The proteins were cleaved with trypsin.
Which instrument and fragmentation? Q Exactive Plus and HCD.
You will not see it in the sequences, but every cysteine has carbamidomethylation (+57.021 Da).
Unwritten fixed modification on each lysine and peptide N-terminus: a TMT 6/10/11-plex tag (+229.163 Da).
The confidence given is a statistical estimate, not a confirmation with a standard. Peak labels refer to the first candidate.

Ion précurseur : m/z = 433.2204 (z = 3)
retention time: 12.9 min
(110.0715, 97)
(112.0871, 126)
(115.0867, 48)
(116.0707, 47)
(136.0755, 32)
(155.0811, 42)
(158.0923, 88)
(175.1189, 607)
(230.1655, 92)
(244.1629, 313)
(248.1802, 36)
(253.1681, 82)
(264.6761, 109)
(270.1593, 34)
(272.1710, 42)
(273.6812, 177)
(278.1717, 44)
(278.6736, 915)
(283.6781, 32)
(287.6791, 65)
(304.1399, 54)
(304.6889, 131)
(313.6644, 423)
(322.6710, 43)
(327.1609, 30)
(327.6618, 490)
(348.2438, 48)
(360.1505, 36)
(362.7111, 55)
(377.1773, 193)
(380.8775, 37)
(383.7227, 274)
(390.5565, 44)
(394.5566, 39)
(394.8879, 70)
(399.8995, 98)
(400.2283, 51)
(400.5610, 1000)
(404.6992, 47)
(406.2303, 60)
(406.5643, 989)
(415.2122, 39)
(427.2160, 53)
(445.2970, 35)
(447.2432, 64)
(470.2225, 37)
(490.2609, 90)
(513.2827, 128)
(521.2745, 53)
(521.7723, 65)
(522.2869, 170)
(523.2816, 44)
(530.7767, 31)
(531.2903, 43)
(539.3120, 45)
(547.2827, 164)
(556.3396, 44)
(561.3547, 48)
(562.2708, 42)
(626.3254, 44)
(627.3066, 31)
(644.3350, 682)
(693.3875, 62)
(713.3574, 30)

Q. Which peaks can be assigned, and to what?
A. {"175.1189": "y1 +R", "377.1773": "y3 +SD", "490.2609": "y4 +I", "547.2827": "y5 +G", "644.3350": "y6 +P", "322.6710": "y6++", "244.1629": "b2++ +TR", "327.6618": "b3++ +S[+79.9663]", "404.6992": "b5++ +PG", "562.2708": "b8++ +ISD", "158.0923": "y1-NH3", "360.1505": "y3-NH3", "627.3066": "y6-NH3", "313.6644": "y6-H2O++", "713.3574": "y7-H3PO4", "556.3396": "b3-H3PO4", "278.6736": "b3-H3PO4++", "513.2827": "b8-H3PO4++", "626.3254": "a3", "400.5610": "parent-H3PO4+++", "427.2160": "parent-H2O+++", "155.0811": "int(PG)", "470.2225": "int(PGISD)", "112.0871": "Imm-R-NH3"}

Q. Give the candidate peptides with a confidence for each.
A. TRS[+79.9663]PGISDR, 99%